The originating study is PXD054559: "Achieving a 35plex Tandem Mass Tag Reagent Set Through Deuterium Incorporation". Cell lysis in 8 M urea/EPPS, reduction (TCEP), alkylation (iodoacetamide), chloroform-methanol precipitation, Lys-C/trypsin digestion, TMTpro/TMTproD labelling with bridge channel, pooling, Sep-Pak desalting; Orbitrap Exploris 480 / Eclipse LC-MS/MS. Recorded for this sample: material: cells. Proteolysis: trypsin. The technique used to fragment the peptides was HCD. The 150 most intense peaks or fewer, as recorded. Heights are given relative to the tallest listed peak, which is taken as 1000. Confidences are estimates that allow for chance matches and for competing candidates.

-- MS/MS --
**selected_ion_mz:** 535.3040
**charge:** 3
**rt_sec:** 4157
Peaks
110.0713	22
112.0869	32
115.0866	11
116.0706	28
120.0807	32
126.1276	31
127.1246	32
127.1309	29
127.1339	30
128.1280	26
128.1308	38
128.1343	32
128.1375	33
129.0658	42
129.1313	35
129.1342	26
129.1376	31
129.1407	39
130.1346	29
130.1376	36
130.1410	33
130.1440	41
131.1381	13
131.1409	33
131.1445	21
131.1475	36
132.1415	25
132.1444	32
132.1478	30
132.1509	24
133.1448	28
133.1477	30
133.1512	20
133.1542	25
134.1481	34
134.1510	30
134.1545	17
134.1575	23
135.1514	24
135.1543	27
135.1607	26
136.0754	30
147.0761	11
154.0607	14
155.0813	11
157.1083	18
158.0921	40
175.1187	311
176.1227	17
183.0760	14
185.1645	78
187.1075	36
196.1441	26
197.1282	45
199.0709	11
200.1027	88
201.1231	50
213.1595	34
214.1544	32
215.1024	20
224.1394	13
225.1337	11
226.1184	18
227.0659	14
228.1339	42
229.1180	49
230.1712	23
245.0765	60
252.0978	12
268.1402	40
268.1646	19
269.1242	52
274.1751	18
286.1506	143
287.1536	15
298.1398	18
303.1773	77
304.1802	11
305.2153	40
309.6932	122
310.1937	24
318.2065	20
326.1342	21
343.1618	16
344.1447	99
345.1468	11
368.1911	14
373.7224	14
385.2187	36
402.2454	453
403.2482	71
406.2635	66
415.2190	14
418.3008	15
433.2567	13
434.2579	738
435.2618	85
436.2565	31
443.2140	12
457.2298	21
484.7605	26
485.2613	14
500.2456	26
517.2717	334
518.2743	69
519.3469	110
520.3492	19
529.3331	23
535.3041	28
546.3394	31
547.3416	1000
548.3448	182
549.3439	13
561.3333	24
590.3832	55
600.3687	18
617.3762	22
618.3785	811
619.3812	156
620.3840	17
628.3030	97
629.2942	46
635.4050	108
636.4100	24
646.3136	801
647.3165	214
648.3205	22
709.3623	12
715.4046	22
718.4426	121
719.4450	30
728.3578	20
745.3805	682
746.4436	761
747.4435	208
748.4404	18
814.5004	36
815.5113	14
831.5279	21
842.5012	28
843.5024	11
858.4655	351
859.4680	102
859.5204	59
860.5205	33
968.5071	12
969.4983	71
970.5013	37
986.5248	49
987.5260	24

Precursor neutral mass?
First m/z − 1.00728, then × 3: 1602.890 Da.

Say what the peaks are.
y1 175.12; y2 303.18; y3 402.25; y4 517.27; y5 646.31; y6 745.38; y7 858.47; y8 986.52; b1 434.26; b2 547.34; b3 618.38; b4 746.44; b5 859.52; y1-H2O 157.11; y1-NH3 158.09; y2-NH3 286.15; y3-NH3 385.22; y4-NH3 500.25; y5-H2O 628.30; y5-NH3 629.29; y6-NH3 728.36; y8-H2O 968.51; y8-NH3 969.50; y8-H2O^2+ 484.76; b2-H2O 529.33; b3-H2O 600.37; b5-NH3 842.50; a1 406.26; a2 519.35; a3 590.38; a4 718.44; a5 831.53; parent^3+ 535.30; LV-CO internal 185.16; DV-CO internal 187.11; AQ internal 200.10; VE-CO internal 201.12; LV internal 213.16; DV internal 215.10; ED-H2O internal 227.07; VQ internal 228.13; VE internal 229.12; ED internal 245.08; VED-H2O internal 326.13; DVQ internal 343.16; VED internal 344.14; VEDV internal 443.21; LVED internal 457.23; immonium R-NH3 112.09; cleaved tag 305.22; reporter ion 126.13; reporter ion 127.12; reporter ion 127.13; reporter ion 127.13; reporter ion 128.13; reporter ion 128.13; reporter ion 128.13; reporter ion 128.14; reporter ion 129.13; reporter ion 129.13; reporter ion 129.14; reporter ion 129.14; reporter ion 130.13; reporter ion 130.14; reporter ion 130.14; reporter ion 130.14; reporter ion 131.14; reporter ion 131.14; reporter ion 131.14; reporter ion 131.15; reporter ion 132.14; reporter ion 132.14; reporter ion 132.15; reporter ion 132.15; reporter ion 133.14; reporter ion 133.15; reporter ion 133.15; reporter ion 133.15; reporter ion 134.15; reporter ion 134.15; reporter ion 134.15; reporter ion 134.16; reporter ion 135.15; reporter ion 135.15; reporter ion 135.16; y1 iso1 176.12; y2-NH3 iso1 287.15; y2 iso1 304.18; VED internal iso1 345.15; y3 iso1 403.25; b1 iso1 435.26; y8-H2O^2+ iso1 485.26; y4 iso1 518.27; a2 iso1 520.35; b2 iso1 548.34; b2 iso2 549.34; b3 iso1 619.38; b3 iso2 620.38; y5 iso1 647.32; y5 iso2 648.32; a4 iso1 719.45; b4 iso1 747.44; b4 iso2 748.44; b5-NH3 iso1 843.50; y7 iso1 859.47; b5 iso1 860.52; y8-NH3 iso1 970.50; y8 iso1 987.53

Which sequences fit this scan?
{"[TMTpro]-EIAQLVEDVQR": "high"}

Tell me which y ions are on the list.
y1, y2, y3, y4, y5, y6, y7 and y8.

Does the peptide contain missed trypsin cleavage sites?
Missed cleavages: none.

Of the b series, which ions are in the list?
b1, b2, b3, b4 and b5.

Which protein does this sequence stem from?
Homeobox protein cut-like 1 (CUX1, P39880), residues 298 to 308.